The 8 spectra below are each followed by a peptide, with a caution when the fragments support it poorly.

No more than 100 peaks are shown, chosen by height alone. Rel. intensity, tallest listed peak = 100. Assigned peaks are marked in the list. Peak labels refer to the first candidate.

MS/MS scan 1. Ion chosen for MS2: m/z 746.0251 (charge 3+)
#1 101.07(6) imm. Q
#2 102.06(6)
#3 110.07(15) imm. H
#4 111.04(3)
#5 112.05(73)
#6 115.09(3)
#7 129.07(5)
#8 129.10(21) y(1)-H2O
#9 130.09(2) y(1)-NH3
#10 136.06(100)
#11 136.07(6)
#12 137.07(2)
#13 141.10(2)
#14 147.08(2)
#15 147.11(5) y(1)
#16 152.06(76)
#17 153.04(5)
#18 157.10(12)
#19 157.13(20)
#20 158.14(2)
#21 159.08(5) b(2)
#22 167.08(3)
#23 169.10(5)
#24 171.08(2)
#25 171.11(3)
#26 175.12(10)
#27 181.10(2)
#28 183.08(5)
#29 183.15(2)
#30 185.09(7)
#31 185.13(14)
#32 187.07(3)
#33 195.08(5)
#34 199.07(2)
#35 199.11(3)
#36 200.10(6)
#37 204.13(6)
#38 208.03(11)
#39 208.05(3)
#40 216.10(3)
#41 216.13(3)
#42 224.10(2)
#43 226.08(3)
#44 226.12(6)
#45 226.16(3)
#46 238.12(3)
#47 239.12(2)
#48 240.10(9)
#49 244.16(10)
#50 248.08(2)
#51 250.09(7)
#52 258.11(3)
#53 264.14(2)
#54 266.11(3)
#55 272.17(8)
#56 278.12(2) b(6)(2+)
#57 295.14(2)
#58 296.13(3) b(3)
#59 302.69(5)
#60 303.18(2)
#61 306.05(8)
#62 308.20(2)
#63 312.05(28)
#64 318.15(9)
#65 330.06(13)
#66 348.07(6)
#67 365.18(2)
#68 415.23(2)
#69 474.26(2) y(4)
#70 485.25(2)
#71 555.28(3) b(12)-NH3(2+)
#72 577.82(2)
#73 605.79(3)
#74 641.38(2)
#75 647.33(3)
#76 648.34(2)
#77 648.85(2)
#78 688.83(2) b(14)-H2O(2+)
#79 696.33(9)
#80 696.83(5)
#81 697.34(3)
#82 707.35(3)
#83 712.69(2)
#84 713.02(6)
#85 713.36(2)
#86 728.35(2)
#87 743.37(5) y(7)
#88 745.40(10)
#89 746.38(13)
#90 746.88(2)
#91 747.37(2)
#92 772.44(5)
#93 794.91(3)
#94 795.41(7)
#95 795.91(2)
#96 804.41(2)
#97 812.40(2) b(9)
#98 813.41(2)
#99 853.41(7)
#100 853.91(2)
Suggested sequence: ASHTTGSLGVSKTS[+79.9663]VGPDQQAK, probability 60%; or ASHTTGSLGVSKT[+79.9663]SVGPDQQAK, probability 20%; or ASHTTGSLGVS[+79.9663]KTSVGPDQQAK, probability 10%
The site of the modification is ambiguous.

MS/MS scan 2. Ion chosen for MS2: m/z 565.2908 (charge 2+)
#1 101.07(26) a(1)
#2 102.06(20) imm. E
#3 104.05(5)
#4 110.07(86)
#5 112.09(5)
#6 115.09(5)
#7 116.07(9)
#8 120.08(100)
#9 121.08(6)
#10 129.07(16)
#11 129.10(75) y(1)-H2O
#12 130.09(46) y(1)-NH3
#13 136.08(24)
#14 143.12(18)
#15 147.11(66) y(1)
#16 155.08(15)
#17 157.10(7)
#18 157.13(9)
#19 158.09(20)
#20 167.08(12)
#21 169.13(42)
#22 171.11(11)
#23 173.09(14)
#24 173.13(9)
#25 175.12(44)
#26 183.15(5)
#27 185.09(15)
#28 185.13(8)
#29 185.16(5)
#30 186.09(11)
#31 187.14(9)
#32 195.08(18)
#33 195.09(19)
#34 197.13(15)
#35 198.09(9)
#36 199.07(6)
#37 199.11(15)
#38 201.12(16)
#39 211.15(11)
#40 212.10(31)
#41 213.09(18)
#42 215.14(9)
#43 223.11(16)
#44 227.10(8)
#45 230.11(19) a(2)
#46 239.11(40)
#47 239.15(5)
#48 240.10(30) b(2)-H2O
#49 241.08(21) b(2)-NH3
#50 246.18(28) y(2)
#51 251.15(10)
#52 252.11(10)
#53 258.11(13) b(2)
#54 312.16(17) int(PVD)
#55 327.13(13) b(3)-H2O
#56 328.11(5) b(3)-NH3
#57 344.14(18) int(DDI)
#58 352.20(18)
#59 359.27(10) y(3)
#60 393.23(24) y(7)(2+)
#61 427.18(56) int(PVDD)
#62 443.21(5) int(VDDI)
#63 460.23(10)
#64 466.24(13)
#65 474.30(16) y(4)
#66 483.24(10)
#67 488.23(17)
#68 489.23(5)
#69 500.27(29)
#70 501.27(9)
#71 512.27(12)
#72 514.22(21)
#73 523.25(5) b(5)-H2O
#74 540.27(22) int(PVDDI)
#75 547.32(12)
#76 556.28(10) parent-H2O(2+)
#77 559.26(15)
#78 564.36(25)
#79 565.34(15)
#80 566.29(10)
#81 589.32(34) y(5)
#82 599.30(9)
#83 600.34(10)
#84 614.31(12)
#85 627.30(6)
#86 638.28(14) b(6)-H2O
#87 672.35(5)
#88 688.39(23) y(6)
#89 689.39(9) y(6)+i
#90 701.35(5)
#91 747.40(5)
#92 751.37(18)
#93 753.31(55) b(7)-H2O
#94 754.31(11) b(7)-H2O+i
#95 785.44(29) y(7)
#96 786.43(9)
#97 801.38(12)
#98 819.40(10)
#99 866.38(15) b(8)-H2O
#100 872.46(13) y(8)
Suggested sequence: QESPVDDIVK, probability 99%

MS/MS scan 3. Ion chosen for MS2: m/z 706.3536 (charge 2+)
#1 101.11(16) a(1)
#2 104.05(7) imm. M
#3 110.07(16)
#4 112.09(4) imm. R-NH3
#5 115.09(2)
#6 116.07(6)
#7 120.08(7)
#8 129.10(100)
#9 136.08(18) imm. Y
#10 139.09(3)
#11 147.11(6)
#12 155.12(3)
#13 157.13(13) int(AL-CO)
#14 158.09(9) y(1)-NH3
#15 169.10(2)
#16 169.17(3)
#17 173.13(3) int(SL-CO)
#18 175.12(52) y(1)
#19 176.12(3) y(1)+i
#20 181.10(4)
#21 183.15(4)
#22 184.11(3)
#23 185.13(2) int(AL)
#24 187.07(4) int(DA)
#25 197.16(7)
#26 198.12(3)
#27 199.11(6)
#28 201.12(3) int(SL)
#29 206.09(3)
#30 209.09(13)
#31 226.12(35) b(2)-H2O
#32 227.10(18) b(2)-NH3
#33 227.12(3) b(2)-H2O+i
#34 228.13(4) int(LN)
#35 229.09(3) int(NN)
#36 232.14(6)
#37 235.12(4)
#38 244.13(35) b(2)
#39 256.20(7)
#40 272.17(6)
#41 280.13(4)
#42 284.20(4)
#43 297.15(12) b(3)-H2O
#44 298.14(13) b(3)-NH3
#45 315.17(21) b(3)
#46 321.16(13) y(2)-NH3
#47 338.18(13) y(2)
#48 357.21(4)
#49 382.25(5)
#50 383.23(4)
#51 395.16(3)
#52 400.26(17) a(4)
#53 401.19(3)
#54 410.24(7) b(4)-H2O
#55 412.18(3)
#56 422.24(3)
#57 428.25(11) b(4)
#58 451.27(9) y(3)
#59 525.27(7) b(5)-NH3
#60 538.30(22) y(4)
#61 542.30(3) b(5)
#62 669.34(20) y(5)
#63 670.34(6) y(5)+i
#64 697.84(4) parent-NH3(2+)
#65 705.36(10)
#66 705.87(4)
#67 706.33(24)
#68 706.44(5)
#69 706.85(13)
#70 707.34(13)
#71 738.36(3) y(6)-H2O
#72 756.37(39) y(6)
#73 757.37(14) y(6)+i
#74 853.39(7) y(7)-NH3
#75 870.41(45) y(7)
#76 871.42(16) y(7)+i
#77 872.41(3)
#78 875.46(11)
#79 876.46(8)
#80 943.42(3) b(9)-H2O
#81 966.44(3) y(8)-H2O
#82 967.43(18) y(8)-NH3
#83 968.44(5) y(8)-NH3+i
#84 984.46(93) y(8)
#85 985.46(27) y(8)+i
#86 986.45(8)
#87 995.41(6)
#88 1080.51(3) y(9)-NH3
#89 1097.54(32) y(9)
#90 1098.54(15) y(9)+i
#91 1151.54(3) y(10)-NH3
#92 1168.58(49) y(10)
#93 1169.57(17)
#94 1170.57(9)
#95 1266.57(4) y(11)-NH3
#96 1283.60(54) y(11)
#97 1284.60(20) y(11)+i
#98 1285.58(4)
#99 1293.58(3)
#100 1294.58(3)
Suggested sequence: KDALNNSMSLYR, probability 99%

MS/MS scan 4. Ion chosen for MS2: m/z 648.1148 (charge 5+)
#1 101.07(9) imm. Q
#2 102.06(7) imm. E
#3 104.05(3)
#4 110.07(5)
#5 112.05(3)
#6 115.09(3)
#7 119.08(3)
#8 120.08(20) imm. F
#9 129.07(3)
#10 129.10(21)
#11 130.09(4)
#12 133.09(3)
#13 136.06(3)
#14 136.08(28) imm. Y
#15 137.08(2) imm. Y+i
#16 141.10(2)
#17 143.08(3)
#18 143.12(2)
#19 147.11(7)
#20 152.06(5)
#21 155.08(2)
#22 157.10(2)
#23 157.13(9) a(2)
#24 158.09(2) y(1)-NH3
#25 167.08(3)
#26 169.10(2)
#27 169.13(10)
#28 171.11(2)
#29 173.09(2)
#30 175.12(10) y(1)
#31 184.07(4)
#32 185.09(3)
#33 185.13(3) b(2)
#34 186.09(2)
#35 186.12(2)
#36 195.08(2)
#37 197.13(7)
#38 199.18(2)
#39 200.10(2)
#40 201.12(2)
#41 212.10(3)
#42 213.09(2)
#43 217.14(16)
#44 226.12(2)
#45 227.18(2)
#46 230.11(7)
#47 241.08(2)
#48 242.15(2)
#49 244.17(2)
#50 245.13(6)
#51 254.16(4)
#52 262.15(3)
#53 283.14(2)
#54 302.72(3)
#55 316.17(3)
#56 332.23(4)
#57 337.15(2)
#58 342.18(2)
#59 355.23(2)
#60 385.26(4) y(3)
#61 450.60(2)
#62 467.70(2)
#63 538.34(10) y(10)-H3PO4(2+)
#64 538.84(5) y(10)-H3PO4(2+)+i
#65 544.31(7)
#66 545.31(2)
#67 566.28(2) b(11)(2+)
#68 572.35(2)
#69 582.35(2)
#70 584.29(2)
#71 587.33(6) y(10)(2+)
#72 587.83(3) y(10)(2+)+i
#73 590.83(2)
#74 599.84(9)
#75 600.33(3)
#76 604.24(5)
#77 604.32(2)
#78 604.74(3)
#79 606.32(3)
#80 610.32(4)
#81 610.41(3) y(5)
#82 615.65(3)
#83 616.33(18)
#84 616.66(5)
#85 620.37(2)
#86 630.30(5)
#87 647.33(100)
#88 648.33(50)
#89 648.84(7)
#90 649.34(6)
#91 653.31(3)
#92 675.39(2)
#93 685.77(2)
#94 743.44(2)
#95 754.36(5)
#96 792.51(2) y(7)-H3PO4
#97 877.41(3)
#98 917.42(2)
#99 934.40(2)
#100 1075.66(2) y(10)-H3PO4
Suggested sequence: ALPFGSEDARSPTYVTQY[+79.9663]PSVLS[+79.9663]PKPLR, probability 25%; or ALPFGSEDARSPTY[+79.9663]VTQYPSVLS[+79.9663]PKPLR, probability 20%; or ALPFGSEDARSPTYVT[+79.9663]QYPSVLS[+79.9663]PKPLR, probability 10%; or ALPFGSEDARS[+79.9663]PTYVTQYPSVLS[+79.9663]PKPLR, probability 10%
The site of the modification is ambiguous.

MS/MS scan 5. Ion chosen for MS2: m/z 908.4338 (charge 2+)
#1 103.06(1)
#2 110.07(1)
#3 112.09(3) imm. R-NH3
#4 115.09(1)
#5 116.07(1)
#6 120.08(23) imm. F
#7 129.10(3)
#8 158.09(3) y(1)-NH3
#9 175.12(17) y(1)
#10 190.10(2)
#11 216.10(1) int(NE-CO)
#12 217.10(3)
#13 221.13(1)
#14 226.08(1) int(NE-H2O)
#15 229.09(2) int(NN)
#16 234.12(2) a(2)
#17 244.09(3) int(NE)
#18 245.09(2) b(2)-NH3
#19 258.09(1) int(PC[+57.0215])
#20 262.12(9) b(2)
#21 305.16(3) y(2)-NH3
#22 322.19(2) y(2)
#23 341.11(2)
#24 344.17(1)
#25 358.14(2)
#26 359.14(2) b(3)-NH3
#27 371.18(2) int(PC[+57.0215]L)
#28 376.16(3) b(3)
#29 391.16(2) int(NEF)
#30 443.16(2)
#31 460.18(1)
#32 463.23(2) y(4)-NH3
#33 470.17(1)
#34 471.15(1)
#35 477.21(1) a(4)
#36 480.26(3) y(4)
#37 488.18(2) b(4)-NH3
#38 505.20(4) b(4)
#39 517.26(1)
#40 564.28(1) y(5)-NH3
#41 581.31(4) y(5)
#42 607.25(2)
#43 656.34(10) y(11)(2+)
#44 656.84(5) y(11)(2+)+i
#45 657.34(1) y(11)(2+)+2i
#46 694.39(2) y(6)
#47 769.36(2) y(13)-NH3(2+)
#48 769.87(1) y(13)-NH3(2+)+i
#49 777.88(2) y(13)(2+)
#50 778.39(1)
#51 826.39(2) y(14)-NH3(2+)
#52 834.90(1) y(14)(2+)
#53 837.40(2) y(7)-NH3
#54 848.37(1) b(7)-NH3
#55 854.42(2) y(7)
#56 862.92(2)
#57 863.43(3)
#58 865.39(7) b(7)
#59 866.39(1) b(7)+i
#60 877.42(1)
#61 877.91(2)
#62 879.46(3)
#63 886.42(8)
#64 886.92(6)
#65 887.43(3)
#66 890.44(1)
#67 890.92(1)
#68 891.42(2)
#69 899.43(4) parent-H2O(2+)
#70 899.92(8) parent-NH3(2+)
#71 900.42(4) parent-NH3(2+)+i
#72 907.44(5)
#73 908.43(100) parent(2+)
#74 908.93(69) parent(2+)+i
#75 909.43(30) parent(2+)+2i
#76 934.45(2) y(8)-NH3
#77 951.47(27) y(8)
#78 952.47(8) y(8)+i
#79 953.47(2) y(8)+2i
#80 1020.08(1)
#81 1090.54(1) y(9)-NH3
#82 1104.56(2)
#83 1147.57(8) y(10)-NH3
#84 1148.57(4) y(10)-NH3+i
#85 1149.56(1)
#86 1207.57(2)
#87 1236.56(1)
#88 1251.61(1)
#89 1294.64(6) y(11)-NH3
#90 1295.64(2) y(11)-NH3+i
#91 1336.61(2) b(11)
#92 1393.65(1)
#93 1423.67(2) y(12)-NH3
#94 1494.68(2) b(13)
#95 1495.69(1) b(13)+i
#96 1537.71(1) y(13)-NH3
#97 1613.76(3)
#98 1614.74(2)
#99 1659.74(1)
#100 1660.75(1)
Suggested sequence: FNNEFGRPC[+57.0215]LTGTFR, probability 99%

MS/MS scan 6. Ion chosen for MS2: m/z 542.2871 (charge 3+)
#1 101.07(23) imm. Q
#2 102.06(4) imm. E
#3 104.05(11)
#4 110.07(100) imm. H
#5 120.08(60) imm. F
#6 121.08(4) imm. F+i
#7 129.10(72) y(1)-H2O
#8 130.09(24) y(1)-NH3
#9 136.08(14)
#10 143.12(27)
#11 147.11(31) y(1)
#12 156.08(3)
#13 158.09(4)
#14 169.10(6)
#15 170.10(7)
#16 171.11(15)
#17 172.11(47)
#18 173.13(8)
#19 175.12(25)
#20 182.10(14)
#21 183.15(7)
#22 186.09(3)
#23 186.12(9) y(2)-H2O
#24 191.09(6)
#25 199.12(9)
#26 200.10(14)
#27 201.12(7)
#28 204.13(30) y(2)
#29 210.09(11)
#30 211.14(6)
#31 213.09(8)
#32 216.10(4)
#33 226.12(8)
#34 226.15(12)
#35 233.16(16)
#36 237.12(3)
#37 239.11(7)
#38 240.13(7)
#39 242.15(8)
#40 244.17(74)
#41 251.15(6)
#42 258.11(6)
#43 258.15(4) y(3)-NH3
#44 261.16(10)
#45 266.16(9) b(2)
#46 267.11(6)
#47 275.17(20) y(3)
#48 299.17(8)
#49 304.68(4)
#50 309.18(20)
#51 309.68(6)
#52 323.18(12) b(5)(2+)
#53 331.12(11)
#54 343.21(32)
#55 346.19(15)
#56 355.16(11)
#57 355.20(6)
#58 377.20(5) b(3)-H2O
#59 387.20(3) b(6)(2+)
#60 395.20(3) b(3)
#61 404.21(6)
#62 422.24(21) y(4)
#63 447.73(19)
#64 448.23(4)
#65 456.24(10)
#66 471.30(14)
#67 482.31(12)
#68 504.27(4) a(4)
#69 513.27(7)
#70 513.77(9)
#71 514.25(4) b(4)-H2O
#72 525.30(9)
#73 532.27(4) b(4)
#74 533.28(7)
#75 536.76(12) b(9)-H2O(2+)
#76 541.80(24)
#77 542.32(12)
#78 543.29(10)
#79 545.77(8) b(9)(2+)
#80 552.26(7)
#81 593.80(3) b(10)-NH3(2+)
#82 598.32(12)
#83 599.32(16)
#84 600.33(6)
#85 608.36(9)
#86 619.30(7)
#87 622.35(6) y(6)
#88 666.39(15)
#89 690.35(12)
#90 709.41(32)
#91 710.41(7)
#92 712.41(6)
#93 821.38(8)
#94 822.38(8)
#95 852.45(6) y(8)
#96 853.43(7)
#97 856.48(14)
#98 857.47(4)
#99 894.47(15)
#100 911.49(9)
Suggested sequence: HKEHLQETSIFAGK, probability 99%

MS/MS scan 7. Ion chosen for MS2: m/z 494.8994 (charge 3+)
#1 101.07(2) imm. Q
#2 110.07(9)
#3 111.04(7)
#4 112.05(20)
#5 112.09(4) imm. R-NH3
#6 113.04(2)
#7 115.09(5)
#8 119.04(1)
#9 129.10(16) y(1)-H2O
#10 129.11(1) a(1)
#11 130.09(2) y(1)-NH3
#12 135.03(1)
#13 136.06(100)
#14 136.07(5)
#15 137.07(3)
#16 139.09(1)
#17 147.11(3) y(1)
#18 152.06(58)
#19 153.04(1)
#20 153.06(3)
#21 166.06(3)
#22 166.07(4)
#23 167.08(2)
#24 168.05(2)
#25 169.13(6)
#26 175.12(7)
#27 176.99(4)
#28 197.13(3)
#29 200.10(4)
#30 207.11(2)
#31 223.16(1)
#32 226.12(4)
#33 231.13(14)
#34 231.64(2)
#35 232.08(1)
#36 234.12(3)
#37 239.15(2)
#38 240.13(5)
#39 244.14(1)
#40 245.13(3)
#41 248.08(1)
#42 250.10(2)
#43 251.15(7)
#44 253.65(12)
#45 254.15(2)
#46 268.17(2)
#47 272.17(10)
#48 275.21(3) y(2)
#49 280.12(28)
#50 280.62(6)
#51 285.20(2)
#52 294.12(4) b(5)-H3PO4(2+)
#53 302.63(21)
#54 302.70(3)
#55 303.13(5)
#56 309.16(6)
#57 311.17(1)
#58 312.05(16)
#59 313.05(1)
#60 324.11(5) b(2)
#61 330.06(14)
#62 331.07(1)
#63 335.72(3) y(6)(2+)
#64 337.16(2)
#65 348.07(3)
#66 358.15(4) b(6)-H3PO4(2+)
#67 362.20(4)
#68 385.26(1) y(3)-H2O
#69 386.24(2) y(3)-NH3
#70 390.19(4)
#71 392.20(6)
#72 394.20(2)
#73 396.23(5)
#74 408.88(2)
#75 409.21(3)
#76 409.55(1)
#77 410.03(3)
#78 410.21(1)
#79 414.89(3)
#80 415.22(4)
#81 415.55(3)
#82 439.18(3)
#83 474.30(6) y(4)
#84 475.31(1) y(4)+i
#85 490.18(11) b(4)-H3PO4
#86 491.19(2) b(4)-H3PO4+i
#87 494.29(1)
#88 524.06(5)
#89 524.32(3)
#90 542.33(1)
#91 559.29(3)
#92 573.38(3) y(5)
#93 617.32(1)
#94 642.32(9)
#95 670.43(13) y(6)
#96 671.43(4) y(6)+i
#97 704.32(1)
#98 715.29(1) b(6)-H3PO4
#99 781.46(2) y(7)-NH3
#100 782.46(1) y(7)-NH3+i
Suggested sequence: RS[+79.9663]PS[+79.9663]PQPVAQKK, probability 90%

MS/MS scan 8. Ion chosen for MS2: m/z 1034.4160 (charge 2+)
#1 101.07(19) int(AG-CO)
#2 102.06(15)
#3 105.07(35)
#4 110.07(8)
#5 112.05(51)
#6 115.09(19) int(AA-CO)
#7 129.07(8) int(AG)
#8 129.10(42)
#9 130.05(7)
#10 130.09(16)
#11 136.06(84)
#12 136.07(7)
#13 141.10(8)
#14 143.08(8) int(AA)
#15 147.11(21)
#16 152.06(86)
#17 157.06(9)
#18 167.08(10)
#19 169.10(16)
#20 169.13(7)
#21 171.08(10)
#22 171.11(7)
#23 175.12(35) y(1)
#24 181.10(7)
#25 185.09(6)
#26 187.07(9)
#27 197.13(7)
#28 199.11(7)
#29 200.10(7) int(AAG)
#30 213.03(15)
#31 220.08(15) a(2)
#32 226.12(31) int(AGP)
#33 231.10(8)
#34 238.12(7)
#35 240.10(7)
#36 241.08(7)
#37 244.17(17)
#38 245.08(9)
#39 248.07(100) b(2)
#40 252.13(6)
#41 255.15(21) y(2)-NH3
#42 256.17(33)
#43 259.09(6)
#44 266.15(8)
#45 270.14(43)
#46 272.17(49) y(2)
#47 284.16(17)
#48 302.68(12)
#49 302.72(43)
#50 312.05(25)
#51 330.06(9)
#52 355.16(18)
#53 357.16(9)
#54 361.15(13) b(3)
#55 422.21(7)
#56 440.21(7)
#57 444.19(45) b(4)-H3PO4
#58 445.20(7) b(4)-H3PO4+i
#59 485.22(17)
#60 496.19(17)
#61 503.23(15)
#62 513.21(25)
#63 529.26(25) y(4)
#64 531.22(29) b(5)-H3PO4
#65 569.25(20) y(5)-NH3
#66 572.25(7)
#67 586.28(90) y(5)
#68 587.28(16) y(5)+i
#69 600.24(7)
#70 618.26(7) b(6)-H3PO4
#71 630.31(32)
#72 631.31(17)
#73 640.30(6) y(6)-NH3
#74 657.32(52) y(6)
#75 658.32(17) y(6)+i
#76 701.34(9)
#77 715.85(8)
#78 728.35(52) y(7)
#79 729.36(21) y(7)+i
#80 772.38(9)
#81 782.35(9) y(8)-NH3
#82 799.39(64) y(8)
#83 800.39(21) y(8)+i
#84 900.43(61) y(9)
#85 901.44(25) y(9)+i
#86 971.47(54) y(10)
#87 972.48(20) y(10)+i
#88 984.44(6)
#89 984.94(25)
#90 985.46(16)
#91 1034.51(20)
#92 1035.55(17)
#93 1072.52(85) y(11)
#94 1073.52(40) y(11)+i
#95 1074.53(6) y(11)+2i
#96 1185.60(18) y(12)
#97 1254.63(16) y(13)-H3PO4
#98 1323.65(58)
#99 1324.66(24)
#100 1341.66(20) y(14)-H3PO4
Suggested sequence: SC[+57.0215]LT[+79.9663]SSS[+79.9663]ITATAAAGPC[+57.0215]PR, probability 75%; or SC[+57.0215]LTS[+79.9663]SS[+79.9663]ITATAAAGPC[+57.0215]PR, probability 20%
The site of the modification is ambiguous.

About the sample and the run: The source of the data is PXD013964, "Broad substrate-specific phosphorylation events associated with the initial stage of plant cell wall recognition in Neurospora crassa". The sample was prepared from Neurospora crassa. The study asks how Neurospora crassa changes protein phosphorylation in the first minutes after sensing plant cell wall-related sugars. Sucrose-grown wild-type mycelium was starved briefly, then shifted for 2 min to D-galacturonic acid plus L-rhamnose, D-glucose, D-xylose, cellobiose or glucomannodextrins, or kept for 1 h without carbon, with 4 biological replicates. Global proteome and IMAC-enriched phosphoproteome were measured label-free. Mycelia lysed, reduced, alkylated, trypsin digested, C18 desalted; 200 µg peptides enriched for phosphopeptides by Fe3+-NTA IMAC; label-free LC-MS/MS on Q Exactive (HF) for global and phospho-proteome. The peptides result from digestion with trypsin.